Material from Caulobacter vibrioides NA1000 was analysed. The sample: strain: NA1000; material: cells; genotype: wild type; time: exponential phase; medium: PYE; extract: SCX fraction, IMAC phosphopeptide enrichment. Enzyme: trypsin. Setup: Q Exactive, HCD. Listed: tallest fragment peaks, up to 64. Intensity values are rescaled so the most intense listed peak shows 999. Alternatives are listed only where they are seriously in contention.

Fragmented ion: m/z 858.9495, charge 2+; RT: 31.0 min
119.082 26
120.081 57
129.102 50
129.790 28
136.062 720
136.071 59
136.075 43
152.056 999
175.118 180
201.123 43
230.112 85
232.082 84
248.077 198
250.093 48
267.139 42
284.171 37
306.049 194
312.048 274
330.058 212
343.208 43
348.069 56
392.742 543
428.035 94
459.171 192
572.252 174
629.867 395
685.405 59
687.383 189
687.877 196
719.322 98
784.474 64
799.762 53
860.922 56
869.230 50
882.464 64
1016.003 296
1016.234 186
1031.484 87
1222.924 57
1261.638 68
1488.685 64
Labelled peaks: 175.118 -> y1+ +R, 685.405 -> y6+, 784.474 -> y7+ +V, 392.742 -> y7++, 629.867 -> y11++, 687.383 -> y12++ +D, 459.171 -> b4+, 572.252 -> b5+ +L, 719.322 -> b6+ +F, 882.464 -> y8-NH3+, 201.123 -> a2+, 120.081 -> imm. F
Putative peptide: [Formyl]-SIDDLFVDVPVSARR
Est. probability: 65%
Neutral mass: 1715.884 Da